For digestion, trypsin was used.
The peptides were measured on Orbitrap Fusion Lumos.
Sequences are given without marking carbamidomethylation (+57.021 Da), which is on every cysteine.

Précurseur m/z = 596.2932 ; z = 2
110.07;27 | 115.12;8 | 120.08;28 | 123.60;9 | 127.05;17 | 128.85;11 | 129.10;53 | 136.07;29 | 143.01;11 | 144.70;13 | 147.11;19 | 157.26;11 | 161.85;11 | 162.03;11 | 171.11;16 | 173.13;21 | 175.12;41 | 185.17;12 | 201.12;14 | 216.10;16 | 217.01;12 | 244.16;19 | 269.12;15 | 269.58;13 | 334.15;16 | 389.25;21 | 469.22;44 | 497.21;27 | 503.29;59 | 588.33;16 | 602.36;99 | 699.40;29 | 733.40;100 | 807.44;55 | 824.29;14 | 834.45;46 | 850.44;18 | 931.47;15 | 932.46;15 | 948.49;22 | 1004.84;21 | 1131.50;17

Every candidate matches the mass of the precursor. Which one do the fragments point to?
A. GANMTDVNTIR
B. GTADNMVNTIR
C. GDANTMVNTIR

C: GDANTMVNTIR.

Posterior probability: 99%
Peak identities: y1 at 175.12 | a3 at 216.10 | y3 at 389.25 | y4 at 503.29 | y5 at 602.36 | y6 at 733.40 | y7 at 834.45 | y8-NH3 at 931.47 | y8 at 948.49